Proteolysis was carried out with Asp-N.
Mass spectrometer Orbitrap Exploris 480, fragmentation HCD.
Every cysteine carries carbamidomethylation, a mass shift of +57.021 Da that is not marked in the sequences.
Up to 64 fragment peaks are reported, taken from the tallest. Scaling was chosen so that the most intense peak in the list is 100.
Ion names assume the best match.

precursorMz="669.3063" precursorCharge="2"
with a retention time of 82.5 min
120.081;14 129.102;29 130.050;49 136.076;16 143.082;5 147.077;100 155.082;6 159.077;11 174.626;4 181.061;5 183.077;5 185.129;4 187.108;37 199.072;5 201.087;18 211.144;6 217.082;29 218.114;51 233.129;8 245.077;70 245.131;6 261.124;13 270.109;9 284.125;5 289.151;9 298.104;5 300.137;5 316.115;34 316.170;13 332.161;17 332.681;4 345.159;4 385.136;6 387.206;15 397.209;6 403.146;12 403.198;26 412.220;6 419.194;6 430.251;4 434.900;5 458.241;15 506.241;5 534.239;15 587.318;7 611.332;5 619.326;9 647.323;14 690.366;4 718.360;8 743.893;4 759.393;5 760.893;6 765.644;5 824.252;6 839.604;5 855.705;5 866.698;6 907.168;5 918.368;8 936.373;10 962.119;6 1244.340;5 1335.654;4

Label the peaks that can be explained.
{"147.08": "y1", "245.08": "b2", "218.11": "y2", "130.05": "y1-17", "316.12": "b3", "217.08": "a2", "403.20": "internal PYAA", "201.09": "y2-17", "332.16": "internal PYA", "136.08": "immonium Y", "534.24": "internal PYAAM", "387.21": "internal AAML", "647.32": "internal PYAAML", "316.17": "internal AML", "261.12": "internal PY", "403.15": "b4", "159.08": "internal AS", "936.37": "b9", "289.15": "y3", "233.13": "internal PY-28", "918.37": "b9-18", "245.13": "internal ML", "419.19": "internal ASPY", "385.14": "b4-18", "298.10": "b3-18", "143.08": "internal AA", "185.13": "internal LA"}

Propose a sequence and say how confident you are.
DEASPYAAMLAAQ, 0.99

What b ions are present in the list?
b2, b3, b4 and b9.

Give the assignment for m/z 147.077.
m/z 147.077 corresponds to y1, i.e. the last residue (Q), charge 1+.

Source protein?
40S ribosomal protein S14 (LOC113500782, A0A7E5WBC0), residues 67 to 79.

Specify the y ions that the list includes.
y1, y2 and y3.